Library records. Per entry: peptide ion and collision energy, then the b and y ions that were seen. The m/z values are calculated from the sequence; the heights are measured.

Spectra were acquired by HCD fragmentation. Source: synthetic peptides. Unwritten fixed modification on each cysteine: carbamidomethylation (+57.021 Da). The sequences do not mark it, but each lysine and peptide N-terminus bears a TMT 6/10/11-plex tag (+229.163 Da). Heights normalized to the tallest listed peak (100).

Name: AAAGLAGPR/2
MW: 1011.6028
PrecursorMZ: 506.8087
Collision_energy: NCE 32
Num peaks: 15
175.119 24 y(1)
272.172 10 y(2)
301.207 31 b(1)
329.193 7 y(3)
372.244 23 b(2)
400.230 10 y(4)
443.282 17 b(3)
500.303 59 b(4)
513.314 3 y(5)
570.336 17 y(6)
613.387 94 b(5)
641.373 28 y(7)
684.424 100 b(6)
712.410 68 y(8)
741.446 93 b(7)

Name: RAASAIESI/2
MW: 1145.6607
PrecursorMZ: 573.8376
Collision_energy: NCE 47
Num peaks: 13
132.102 79 y(1)
219.134 57 y(2)
308.192 58 b(4)^2
343.711 86 b(5)^2
400.253 32 b(6)^2
457.308 6 b(2)
464.774 27 b(7)^2
508.290 4 b(8)^2
528.346 4 b(3)
615.378 57 b(4)
686.415 100 b(5)
799.499 20 b(6)
928.541 9 b(7)

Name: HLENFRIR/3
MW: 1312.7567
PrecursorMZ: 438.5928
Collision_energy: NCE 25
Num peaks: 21
175.119 42 y(1)
184.118 2 b(1)^2
222.656 2 y(3)^2
240.660 6 b(2)^2
288.203 11 y(2)
296.190 9 y(4)^2
305.182 27 b(3)^2
353.211 100 y(5)^2
362.203 14 b(4)^2
367.229 40 b(1)
417.733 5 y(6)^2
435.737 3 b(5)^2
474.275 12 y(7)^2
480.313 12 b(2)
513.788 42 b(6)^2
570.330 31 b(7)^2
609.356 45 b(3)
705.415 4 y(5)
723.399 6 b(4)
834.458 3 y(6)
947.542 4 y(7)

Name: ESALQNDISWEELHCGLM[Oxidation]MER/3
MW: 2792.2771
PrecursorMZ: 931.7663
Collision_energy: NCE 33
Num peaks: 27
175.119 31 y(1)
304.162 7 y(2)
359.213 18 b(1)
446.245 9 b(2)
517.282 45 b(3)
525.220 39 y(8)^2
581.762 13 y(9)^2
582.237 15 y(4)
630.366 69 b(4)
710.805 8 y(11)^2
752.343 35 y(6)
758.425 47 b(5)
803.844 8 y(12)^2
847.360 12 y(13)^2
903.902 11 y(14)^2
912.374 48 y(7)
941.463 14 b(14)^2
987.494 100 b(7)
1049.432 45 y(8)
1100.578 39 b(8)
1106.531 8 b(17)^2
1162.517 6 y(9)
1187.611 37 b(9)
1291.559 12 y(10)
1373.690 9 b(10)
1631.775 6 b(12)
1744.859 8 b(13)

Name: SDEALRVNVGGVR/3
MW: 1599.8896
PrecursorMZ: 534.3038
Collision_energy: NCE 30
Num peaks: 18
175.119 93 y(1)
388.230 14 y(4)
432.229 57 b(2)
451.251 29 b(6)^2
487.299 7 y(5)
520.820 57 y(10)^2
557.806 14 b(8)^2
561.272 36 b(3)
585.341 100 y(11)^2
601.342 21 y(6)
607.341 7 b(9)^2
632.309 36 b(4)
635.851 7 b(10)^2
642.855 7 y(12)^2
664.362 71 b(11)^2
700.410 50 y(7)
713.896 57 b(12)^2
745.393 7 b(5)

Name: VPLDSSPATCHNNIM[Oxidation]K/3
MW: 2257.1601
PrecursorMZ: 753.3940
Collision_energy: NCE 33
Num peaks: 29
329.239 100 b(1)
376.276 25 y(1)
426.291 1 b(2)
501.274 16 y(6)^2
523.311 21 y(2)
539.375 3 b(3)
581.289 7 y(7)^2
631.813 6 y(8)^2
636.395 11 y(3)
654.402 25 b(4)
697.850 12 b(11)^2
715.858 17 y(10)^2
741.434 5 b(5)
750.438 16 y(4)
754.872 24 b(12)^2
759.374 3 y(11)^2
802.890 9 y(12)^2
811.893 16 b(13)^2
828.466 28 b(6)
860.403 5 y(13)^2
864.481 17 y(5)
868.435 9 b(14)^2
941.953 2 b(15)^2
965.472 19 y(15)^2
996.556 8 b(8)
1001.540 5 y(6)
1097.604 8 b(9)
1161.571 3 y(7)
1257.635 8 b(10)

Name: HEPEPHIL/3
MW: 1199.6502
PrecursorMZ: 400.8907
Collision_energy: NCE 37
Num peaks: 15
132.102 4 y(1)
184.118 20 b(1)^2
245.186 6 y(2)
248.639 15 b(2)^2
297.166 38 b(3)^2
361.687 20 b(4)^2
367.229 100 b(1)
382.245 10 y(3)
410.214 17 b(5)^2
478.743 3 b(6)^2
479.298 10 y(4)
496.272 56 b(2)
593.324 3 b(3)
722.367 24 b(4)
819.420 3 b(5)

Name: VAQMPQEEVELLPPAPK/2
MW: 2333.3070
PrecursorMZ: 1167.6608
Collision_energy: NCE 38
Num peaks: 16
329.239 14 b(1)
376.276 14 y(1)
400.276 19 b(2)
473.328 96 y(2)
528.334 62 b(3)
544.366 13 y(3)
641.418 25 y(4)
659.375 55 b(4)
738.471 100 y(5)
884.486 9 b(6)
1013.529 11 b(7)
1142.571 12 b(8)
1241.640 7 b(9)
1370.682 25 b(10)
1483.766 10 b(11)
1596.850 5 b(12)

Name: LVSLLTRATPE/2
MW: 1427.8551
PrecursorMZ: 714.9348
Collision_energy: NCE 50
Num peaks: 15
148.060 4 y(1)
245.113 100 y(2)
343.254 83 b(1)
346.161 6 y(3)
442.323 41 b(2)
506.839 2 b(7)^2
529.355 70 b(3)
573.299 3 y(5)
642.439 39 b(4)
674.347 2 y(6)
755.523 14 b(5)
787.431 2 y(7)
856.570 4 b(6)
987.547 2 y(9)
1086.615 2 y(10)

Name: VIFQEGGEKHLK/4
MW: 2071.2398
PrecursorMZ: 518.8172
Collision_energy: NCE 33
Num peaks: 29
313.713 12 y(3)^2
328.564 13 y(4)^3
329.239 16 b(1)
371.578 1 y(5)^3
376.276 42 y(1)
390.585 7 y(6)^3
409.592 38 y(7)^3
442.323 69 b(2)
452.606 12 y(8)^3
489.360 33 y(2)
492.342 17 y(4)^2
495.293 8 y(9)^3
528.636 27 b(10)^3
544.315 9 y(10)^3
556.863 6 y(5)^2
566.331 9 b(11)^3
582.010 4 y(11)^3
585.374 26 y(6)^2
589.391 59 b(3)
613.885 100 y(7)^2
626.419 14 y(3)
678.406 61 y(8)^2
717.450 24 b(4)
723.922 20 b(9)^2
742.435 10 y(9)^2
792.451 2 b(10)^2
815.969 3 y(10)^2
846.492 11 b(5)
1089.578 2 b(8)

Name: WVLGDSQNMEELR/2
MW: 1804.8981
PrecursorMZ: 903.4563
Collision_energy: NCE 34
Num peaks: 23
175.119 40 y(1)
288.203 59 y(2)
416.250 100 b(1)
417.246 31 y(3)
515.318 81 b(2)
546.288 4 y(4)
628.402 49 b(3)
677.329 7 y(5)
685.423 12 b(4)
791.372 8 y(6)
800.450 70 b(5)
887.482 11 b(6)
919.430 7 y(7)
1006.462 99 y(8)
1015.541 12 b(7)
1121.489 10 y(9)
1129.584 16 b(8)
1178.511 42 y(10)
1260.624 5 b(9)
1291.595 50 y(11)
1389.667 10 b(10)
1390.663 58 y(12)
1518.710 14 b(11)

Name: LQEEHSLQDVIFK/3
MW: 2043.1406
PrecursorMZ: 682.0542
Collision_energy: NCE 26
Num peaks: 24
376.276 16 y(1)
433.732 16 b(5)^2
477.248 32 b(6)^2
489.795 2 y(6)^2
523.344 57 y(2)
533.790 16 b(7)^2
597.819 36 b(8)^2
600.355 5 b(3)
636.428 54 y(3)
655.333 100 b(9)^2
658.382 3 y(9)^2
704.867 77 b(10)^2
722.904 3 y(10)^2
729.398 8 b(4)
735.497 20 y(4)
761.409 34 b(11)^2
834.943 6 b(12)^2
850.524 25 y(5)
866.457 7 b(5)
953.489 3 b(6)
978.582 16 y(6)
1066.573 3 b(7)
1091.666 6 y(7)
1178.698 4 y(8)